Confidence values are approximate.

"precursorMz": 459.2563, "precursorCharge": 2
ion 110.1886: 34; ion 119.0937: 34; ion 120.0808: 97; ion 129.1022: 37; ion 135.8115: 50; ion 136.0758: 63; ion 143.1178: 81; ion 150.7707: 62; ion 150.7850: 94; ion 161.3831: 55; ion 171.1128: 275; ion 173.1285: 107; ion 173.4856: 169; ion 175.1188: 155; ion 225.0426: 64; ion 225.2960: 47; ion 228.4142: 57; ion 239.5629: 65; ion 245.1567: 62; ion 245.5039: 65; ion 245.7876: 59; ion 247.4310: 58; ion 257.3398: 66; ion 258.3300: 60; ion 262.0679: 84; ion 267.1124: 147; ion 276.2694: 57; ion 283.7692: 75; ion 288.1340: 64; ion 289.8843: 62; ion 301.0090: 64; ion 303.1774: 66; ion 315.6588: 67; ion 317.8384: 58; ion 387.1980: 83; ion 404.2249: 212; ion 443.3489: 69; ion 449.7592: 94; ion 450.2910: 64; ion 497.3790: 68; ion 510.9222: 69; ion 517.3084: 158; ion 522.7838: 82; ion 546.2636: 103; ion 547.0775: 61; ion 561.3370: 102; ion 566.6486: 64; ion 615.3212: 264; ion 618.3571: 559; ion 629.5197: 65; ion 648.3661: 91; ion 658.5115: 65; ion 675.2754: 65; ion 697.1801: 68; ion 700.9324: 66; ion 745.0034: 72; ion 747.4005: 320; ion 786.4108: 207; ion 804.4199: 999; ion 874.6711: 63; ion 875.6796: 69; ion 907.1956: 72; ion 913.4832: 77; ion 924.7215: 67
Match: IGETITQR
Confidence: 0.99
Other contenders: none close
Mods: none; Precursor error: +0.3 ppm; Bond coverage: 7 of 7; Species: Chlamydomonas reinhardtii; Precursor neutral mass: 916.498 Da
Annotation: 175.1188: y1, 303.1774: y2, 404.2249: y3, 517.3084: y4, 618.3571: y5, 747.4005: y6, 804.4199: y7, 171.1128: b2, 387.1980: y3-17, 786.4108: y7-18, 143.1178: a2

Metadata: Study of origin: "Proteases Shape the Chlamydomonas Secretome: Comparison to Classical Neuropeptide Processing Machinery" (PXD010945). Organism(s): Chlamydomonas reinhardtii. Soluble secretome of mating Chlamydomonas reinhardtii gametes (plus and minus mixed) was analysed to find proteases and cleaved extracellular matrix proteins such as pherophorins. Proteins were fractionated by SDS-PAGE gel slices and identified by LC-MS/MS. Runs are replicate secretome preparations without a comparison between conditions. Experimental condition: material: soluble secretome of mating gametes; extract: SDS-PAGE gel slice, tryptic digest. Protein digestion was performed with trypsin. The instrument in this experiment was Orbitrap Fusion.